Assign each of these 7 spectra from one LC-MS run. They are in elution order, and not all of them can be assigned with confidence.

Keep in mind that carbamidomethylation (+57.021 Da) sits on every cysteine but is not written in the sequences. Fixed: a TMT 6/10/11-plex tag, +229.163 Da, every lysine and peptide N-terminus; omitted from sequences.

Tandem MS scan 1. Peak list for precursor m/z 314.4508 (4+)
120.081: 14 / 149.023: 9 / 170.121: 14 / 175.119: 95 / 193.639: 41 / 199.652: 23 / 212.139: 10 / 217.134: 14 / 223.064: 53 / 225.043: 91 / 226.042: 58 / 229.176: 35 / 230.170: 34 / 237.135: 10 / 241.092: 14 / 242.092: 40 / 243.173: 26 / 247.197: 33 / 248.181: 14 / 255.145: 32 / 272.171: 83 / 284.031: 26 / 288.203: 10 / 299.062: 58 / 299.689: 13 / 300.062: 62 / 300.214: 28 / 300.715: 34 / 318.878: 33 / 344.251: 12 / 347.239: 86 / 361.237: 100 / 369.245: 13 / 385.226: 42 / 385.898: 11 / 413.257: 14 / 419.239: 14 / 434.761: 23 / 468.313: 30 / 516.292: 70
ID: RVPRPFPR via the M+1 peak
ID confidence: very high
Backbone bonds with an ion: 6 of 7; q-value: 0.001; Residues whose order the peaks leave open: P3-R4
Matched peaks: 175.119 is y(1) | 272.171 is y(2) | 419.239 is y(3) | 516.292 is y(4) | 385.226 is y(6)(2+) | 434.761 is y(7)(2+) | 193.639 is b(1)(2+) | 243.173 is b(2)(2+) | 255.145 is y(2)-NH3 | 468.313 is b(2)-NH3 | 361.237 is b(4)-NH3(2+) | 120.081 is immonium F | 230.170 is whole tag

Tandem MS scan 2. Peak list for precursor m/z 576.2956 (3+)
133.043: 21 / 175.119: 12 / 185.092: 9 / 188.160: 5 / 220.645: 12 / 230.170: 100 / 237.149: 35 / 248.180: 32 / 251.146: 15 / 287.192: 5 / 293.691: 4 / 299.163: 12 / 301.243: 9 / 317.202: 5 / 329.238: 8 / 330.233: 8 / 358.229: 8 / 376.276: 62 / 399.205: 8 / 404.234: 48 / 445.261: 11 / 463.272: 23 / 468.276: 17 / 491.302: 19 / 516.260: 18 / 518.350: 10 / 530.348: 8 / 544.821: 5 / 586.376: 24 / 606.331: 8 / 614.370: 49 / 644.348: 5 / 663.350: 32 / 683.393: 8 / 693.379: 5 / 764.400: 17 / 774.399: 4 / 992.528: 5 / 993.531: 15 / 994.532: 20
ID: SSPICSTTGDDK via the M+1 peak
ID confidence: very high
Backbone bonds with an ion: 9 of 11; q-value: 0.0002; Residues whose order the peaks leave open: P3-I4, S6-T7
Matched peaks: 376.276 is y(1) | 491.302 is y(2) | 606.331 is y(3) | 663.350 is y(4) | 764.400 is y(5) | 317.202 is b(1) | 404.234 is b(2) | 614.370 is b(4) | 774.399 is b(5) | 237.149 is y(2)-H2O(2+) | 586.376 is a(4) | 133.043 is immonium C(cam) | 230.170 is whole tag

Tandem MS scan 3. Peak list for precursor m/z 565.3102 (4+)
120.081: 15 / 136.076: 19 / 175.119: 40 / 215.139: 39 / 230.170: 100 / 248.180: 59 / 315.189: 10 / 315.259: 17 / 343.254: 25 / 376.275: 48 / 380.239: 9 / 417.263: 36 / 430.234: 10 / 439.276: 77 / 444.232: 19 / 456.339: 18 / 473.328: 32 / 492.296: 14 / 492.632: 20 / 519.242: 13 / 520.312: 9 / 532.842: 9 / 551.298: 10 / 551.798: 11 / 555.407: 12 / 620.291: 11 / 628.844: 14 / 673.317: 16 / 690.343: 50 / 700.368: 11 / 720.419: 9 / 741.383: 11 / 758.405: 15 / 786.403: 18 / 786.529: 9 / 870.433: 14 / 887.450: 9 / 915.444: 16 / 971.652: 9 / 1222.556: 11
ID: WGREEITYDTPFKR via the M+2 peak
ID confidence: very high
Backbone bonds with an ion: 6 of 13; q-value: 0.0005; Residues whose order the peaks leave open: W1-R3, Y8-D9, T10-K13
Matched peaks: 175.119 is y(1) | 439.276 is y(5)(2+) | 628.844 is y(8)(2+) | 315.189 is b(3)(2+) | 887.450 is b(5) | 444.232 is b(5)(2+) | 551.298 is b(7)(2+) | 690.343 is b(9)(2+) | 380.239 is y(4)-NH3(2+) | 741.383 is b(4)-NH3 | 870.433 is b(5)-NH3 | 120.081 is immonium F | 136.076 is immonium Y | 230.170 is whole tag | 551.798 is b(7)(2+) M+1

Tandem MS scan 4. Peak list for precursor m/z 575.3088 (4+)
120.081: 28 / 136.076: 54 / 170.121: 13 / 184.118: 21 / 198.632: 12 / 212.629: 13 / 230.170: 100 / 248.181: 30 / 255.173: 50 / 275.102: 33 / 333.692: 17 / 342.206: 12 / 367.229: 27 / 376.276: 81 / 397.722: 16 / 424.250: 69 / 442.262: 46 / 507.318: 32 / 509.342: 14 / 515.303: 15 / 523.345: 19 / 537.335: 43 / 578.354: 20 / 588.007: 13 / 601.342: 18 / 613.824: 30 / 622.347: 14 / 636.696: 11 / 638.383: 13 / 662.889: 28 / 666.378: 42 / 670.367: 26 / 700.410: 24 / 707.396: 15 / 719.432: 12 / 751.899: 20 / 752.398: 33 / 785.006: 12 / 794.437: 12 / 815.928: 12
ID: HGLEQYLSRFEEAMK via the M+2 peak
ID confidence: very high
Backbone bonds with an ion: 11 of 14; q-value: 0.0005; Residues whose order the peaks leave open: S8-E11
Matched peaks: 376.276 is y(1) | 507.318 is y(2) | 578.354 is y(3) | 707.396 is y(4) | 613.824 is y(8)(2+) | 670.367 is y(9)(2+) | 751.899 is y(10)(2+) | 815.928 is y(11)(2+) | 367.229 is b(1) | 184.118 is b(1)(2+) | 424.250 is b(2) | 212.629 is b(2)(2+) | 537.335 is b(3) | 666.378 is b(4) | 333.692 is b(4)(2+) | 794.437 is b(5) | 397.722 is b(5)(2+) | 509.342 is a(3) | 638.383 is a(4) | 120.081 is immonium F | 136.076 is immonium Y | 230.170 is whole tag | 752.398 is y(10)(2+) M+1

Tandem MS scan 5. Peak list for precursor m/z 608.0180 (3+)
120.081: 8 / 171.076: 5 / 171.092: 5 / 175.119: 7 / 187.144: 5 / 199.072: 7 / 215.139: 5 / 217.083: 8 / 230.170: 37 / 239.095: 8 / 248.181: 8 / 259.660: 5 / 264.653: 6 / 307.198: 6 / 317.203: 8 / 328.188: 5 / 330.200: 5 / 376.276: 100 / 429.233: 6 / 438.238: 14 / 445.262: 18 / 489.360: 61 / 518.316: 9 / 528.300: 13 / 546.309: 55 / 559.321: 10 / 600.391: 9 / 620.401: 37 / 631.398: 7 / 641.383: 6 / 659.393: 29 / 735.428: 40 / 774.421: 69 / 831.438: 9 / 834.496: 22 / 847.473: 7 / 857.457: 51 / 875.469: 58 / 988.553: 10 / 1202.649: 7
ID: SQTIDTIVDMIK
ID confidence: very high
Backbone bonds with an ion: 11 of 11; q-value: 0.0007; Peptide ends: one end was not made by the enzyme; Residues whose order the peaks leave open: none
Matched peaks: 376.276 is y(1) | 489.360 is y(2) | 620.401 is y(3) | 735.428 is y(4) | 834.496 is y(5) | 317.203 is b(1) | 445.262 is b(2) | 546.309 is b(3) | 659.393 is b(4) | 774.421 is b(5) | 875.469 is b(6) | 988.553 is b(7) | 1202.649 is b(9) | 528.300 is b(3)-H2O | 641.383 is b(4)-H2O | 857.457 is b(6)-H2O | 518.316 is a(3) | 631.398 is a(4) | 847.473 is a(6) | 187.144 is int TI-CO | 199.072 is int DT-H2O | 215.139 is int TI | 217.083 is int DT | 328.188 is int IVD | 429.233 is int DTIV | 230.170 is whole tag

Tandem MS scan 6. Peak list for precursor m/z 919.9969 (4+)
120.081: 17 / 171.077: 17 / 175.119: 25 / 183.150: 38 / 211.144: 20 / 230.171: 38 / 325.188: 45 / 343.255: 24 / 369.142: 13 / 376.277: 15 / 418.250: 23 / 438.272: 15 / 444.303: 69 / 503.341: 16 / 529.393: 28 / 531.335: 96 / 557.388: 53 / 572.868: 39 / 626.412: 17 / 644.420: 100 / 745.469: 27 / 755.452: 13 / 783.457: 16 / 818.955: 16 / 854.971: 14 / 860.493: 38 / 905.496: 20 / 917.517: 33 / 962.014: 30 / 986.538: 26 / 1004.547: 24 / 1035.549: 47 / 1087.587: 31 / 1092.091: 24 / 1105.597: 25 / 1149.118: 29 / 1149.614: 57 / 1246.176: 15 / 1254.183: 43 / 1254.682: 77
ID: STLITDGSTPINLFNTAFGLLGM[Oxidation]GPEGQPLGRR via the M+1 peak
ID confidence: moderate
Alternatives: STLITDGSTP[Oxidation]INLFNTAFGLLGMGPEGQPLGRR via the M+1 peak [very low]; STLITDGSTPINLFNTAFGLLGMGP[Oxidation]EGQPLGRR via the M+1 peak [very low]
These differ only in where the modification sits.
Matched peaks, assuming the first: 175.119 is y(1) | 783.457 is y(7) | 418.250 is b(2) | 531.335 is b(3) | 644.420 is b(4) | 745.469 is b(5) | 860.493 is b(6) | 917.517 is b(7) | 1004.547 is b(8) | 1105.597 is b(9) | 1149.614 is y(11)-CH4SO | 626.412 is b(4)-H2O | 986.538 is b(8)-H2O | 1087.587 is b(9)-H2O | 503.341 is a(3) | 325.188 is int PIN | 438.272 is int PINL | 120.081 is immonium F | 230.171 is whole tag

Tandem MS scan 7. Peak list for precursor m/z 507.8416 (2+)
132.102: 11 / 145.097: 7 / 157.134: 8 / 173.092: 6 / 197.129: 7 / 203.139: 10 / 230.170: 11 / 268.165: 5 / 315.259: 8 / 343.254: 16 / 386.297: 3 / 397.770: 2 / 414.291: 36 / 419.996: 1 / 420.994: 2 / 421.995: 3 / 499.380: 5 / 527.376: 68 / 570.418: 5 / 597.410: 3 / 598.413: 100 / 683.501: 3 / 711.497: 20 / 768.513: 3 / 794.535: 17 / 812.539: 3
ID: IALALTAI
ID confidence: moderate
Alternatives: LAIAITAL [very low]
I/L variants: identical fragment masses.
Matched peaks, assuming the first: 132.102 is y(1) | 203.139 is y(2) | 343.254 is b(1) | 414.291 is b(2) | 527.376 is b(3) | 598.413 is b(4) | 711.497 is b(5) | 812.539 is b(6) | 794.535 is b(6)-H2O | 315.259 is a(1) | 386.297 is a(2) | 499.380 is a(3) | 570.418 is a(4) | 683.501 is a(5) | 145.097 is int TA-CO | 173.092 is int TA | 230.170 is whole tag

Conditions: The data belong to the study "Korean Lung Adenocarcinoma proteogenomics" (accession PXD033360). This one is from Homo sapiens. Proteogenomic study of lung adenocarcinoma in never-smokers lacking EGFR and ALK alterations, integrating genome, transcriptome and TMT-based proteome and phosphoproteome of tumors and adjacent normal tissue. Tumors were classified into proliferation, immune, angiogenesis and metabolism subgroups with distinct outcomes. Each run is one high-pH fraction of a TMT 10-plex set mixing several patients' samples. Recorded for this sample: material: lung tissue; clinical group: never-smoker lung adenocarcinoma without EGFR or ALK alteration; extract: tryptic peptides, high-pH reversed-phase fraction, global proteome; fraction: 5. The digesting enzyme was trypsin. Spectra were recorded on Q Exactive using HCD fragmentation.